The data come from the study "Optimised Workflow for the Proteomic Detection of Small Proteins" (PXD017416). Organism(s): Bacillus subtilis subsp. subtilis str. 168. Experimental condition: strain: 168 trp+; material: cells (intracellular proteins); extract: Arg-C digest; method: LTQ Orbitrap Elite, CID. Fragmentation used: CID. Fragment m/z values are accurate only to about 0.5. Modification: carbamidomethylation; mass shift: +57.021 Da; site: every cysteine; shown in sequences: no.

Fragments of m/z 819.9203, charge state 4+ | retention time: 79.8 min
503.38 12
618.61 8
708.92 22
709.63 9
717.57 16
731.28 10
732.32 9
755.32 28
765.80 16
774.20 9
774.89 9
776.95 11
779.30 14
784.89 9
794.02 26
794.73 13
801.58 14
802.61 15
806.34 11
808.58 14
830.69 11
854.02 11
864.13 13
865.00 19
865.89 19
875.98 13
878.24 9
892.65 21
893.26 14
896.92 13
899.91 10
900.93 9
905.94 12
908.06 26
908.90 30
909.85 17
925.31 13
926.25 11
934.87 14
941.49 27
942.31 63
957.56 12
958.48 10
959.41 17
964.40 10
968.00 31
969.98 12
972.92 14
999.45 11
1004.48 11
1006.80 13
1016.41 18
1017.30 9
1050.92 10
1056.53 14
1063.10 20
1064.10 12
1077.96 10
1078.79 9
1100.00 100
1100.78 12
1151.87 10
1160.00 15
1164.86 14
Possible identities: not identified
Measured neutral mass: 3275.652 Da